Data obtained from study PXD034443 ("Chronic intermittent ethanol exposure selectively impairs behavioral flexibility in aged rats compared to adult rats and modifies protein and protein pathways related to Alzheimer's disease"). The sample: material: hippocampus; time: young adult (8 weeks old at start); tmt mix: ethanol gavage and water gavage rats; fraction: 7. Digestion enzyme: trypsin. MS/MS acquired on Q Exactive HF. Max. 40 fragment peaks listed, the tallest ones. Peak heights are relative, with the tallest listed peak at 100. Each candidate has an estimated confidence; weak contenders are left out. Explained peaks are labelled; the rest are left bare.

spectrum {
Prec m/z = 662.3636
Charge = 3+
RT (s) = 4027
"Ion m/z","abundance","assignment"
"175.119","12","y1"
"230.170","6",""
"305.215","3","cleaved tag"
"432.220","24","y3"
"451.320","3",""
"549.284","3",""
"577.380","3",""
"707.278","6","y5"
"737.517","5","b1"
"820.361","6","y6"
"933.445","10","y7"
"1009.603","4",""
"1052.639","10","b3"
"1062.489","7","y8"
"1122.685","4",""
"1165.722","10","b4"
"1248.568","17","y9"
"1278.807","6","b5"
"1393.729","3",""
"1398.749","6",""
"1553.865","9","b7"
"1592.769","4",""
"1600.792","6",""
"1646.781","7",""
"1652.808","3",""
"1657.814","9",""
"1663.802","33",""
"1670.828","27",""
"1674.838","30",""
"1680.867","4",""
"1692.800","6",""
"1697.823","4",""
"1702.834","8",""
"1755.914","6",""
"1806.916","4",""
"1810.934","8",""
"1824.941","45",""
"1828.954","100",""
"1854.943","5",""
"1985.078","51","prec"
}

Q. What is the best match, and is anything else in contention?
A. [+304.2071]-K[+304.2071]WELIC[+57.0215]DQER, 99%

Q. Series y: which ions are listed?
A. y1, y3, y5, y6, y7, y8 and y9.

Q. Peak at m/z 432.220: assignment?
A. The peak at m/z 432.220 is y3: the last 3 residues (QER), charge 1+.